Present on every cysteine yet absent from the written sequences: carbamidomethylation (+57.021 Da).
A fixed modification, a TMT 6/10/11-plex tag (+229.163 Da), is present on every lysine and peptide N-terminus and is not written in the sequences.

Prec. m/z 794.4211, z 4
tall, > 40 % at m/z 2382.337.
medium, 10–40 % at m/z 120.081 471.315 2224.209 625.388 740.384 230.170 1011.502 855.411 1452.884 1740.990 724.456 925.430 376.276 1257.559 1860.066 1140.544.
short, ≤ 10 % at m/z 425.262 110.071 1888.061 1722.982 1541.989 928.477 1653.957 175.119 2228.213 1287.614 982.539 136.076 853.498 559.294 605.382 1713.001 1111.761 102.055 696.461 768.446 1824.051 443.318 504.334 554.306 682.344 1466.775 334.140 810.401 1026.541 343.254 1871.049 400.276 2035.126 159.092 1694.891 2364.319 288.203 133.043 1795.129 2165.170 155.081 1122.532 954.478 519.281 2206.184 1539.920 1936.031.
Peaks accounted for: 175.119 -> y1 +R, 288.203 -> y2 +I, 425.262 -> y3 +H, 554.306 -> y4 +E, 740.384 -> y5 +W, 855.411 -> y6 +D, 954.478 -> y7 +V, 1011.502 -> y8 +G, 1140.544 -> y9 +E, 1287.614 -> y10 +F, 343.254 -> b1 +I, 400.276 -> b2 +G, 471.315 -> b3 +A, 625.388 -> b5 +PG, 724.456 -> b6 +V, 853.498 -> b7 +E, 982.539 -> b8 +E, 1452.884 -> b10 +IK, 1539.920 -> b11 +S, 1653.957 -> b12 +N, 1740.990 -> b13 +S, 1888.061 -> b14 +F, 2035.126 -> b15 +F, 1122.532 -> y9-H2O, 1722.982 -> b13-H2O, 443.318 -> a3, 696.461 -> a6, 1713.001 -> a13, 1860.066 -> a14, 155.081 -> int PG, 334.140 -> int FEG, 102.055 -> imm E, 110.071 -> imm H, 120.081 -> imm F, 159.092 -> imm W, 230.170 -> cleaved tag
Putative peptide: IGAPGVEEIKSNSFFEGVDWEHIR
Confidence in the match: confident
Next best: none found
Mods: only the fixed ones | Molecular formula: C139[13C]8H222N34[15N]2O42 | Theoretical neutral mass: 3173.6551 Da | Bond coverage: 21 of 23 | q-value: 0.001 | Source protein: Serine/threonine-protein kinase 38 (STK38, Q15208) | Location: 368-391 | Observed mass: 3173.655 Da

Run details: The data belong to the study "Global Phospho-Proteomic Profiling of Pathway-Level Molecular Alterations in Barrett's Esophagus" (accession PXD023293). The sample was obtained from Homo sapiens. The sample: material: esophageal biopsy; multiplexed: Barrett's esophagus, paired adjacent normal and non-Barrett's control biopsies. Enzyme used for proteolysis: trypsin. Run on Q Exactive HF-X. Where isotope peaks gave a fragment's charge, it was converted to its singly charged m/z.